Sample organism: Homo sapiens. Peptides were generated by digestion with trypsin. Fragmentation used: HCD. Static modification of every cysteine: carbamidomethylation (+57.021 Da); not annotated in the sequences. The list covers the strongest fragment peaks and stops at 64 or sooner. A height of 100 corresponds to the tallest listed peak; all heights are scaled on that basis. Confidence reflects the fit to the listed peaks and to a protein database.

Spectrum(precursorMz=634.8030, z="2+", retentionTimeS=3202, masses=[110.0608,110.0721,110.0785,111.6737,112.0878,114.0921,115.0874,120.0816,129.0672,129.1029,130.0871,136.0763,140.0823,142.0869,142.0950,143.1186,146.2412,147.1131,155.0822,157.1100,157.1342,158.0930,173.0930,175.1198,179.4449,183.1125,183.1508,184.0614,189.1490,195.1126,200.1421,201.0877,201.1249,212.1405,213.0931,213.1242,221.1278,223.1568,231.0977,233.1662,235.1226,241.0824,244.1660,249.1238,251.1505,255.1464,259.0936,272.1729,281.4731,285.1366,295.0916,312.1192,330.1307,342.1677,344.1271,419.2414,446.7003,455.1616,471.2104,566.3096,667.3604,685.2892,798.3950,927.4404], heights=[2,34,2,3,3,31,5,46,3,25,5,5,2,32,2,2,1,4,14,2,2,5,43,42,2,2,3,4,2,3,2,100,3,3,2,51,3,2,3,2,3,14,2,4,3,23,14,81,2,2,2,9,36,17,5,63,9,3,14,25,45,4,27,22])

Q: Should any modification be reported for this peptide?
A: Yes, it carries acetylation on the N-terminus.

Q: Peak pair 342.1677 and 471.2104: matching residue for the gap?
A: The gap is 129.0427, which matches glutamate (E), residue mass 129.0426.

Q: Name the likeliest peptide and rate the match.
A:
  [Acetyl]-VAEEMTFFPR (0.99)

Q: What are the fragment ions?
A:
ion	m/z
immonium R-17	112.09
a(1)	114.09
immonium F	120.08
b(1)	142.09
y(1)-18	157.11
y(1)-17	158.09
AE-28 internal	173.09
y(1)	175.12
b(2)-18	195.11
AE internal	201.09
b(2)	213.12
TF-28 internal	221.13
EE-28 internal	231.10
EE-18 internal	241.08
TF internal	249.12
y(2)-17	255.15
EE internal	259.09
y(2)	272.17
AEE-18 internal	312.12
AEE internal	330.13
b(3)	342.17
y(3)	419.24
b(4)	471.21
y(4)	566.31
y(5)	667.36
b(6)-18	685.29
y(6)	798.40
y(7)	927.44